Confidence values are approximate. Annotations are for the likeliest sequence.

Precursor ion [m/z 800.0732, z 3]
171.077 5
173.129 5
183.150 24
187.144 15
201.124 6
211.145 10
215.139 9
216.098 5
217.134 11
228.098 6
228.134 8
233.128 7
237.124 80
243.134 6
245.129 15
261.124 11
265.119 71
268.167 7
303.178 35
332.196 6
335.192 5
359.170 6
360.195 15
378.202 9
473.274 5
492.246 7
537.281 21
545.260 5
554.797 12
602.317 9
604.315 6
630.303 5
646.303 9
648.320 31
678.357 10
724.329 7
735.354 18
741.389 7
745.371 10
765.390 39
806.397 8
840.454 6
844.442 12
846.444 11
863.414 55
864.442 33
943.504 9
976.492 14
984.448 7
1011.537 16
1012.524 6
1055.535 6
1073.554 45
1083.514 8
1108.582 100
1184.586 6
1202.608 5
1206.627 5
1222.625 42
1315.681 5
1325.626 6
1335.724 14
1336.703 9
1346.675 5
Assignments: 171.08 = b2-H2O, 216.10 = int. GAS, 228.10 = b3-H2O, 268.17 = int. PLG, 335.19 = y3, 359.17 = y7-H2O 2+, 360.20 = int. PYV, 473.27 = int. PYVL, 537.28 = y11 2+, 602.32 = int. PYVLE, 604.32 = int. PFPYV, 630.30 = y6-H2O, 648.32 = y6, 724.33 = b7, 735.35 = y7, 806.40 = y8, 863.41 = y9, 976.49 = y10, 984.45 = b9, 1055.54 = y11-H2O, 1073.55 = y11, 1083.51 = b10, 1184.59 = y12-H2O, 1202.61 = y12, 1315.68 = y13, 1325.63 = b12
First choice: STGSFPFPYVLEPLGASPSETSK - 0.90
Mods: none
Theoretical neutral mass: 2397.1740 Da
Error: +9.9 ppm
Explained intensity: 31%
Backbone bonds with an ion: 11 of 22
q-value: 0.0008
Source protein: Sal-like protein 2 (SALL2, Q9Y467)
Protein's organism: Homo sapiens
Measured neutral mass: 2397.198 Da
Order taken from the database: S1-F7, P8-Y9, P18-E20, T21-K23

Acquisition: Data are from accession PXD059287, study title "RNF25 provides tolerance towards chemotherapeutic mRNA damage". The sample was taken from Homo sapiens. The sample: strain: HAP1; material: cells; dose: 5 µM; time: 4 hours; extract: diGly (ubiquitin remnant) peptide enrichment. Peptides were generated by digestion with trypsin. For these measurements the instrument was Q Exactive Plus and fragmentation was done by HCD.